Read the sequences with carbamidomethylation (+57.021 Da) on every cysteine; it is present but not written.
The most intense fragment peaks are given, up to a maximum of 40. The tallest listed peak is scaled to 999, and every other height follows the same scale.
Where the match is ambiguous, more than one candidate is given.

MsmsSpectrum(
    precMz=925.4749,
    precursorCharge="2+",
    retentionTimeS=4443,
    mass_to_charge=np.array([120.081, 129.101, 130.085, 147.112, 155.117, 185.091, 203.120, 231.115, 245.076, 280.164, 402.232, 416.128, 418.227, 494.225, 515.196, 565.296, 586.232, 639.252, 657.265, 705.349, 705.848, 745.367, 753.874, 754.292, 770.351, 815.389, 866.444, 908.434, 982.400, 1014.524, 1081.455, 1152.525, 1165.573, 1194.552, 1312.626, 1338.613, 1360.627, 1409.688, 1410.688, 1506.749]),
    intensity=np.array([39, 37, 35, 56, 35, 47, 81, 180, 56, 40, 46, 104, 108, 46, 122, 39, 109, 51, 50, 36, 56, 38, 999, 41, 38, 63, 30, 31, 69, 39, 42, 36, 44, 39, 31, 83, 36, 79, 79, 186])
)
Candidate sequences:
#1 VMIPPFGTVTDVVSMEK	0.99
Modifications: none; Mass error: -0.7 ppm; Share of listed intensity explained: 61%; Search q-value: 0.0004; Measured neutral mass: 1848.935 Da
Fragment ions: immonium F (120.081), y1-18 (129.101), y1-17 (130.085), y1 (147.112), a2 (203.120), b2 (231.115), y4 (494.225), y13^2 (705.349), y13^2 isotope (705.848), y14-17^2 (745.367), y14^2 (753.874), y8 (908.434), y11 (1165.573), y12 (1312.626), y13 (1409.688), y13 isotope (1410.688), y14 (1506.749)

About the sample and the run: Sample source (organism): Actinia fragacea. Conditions of this sample: extract: SDT buffer protein extract, trypsin digest. Proteolysis: trypsin. MS used: Q Exactive HF.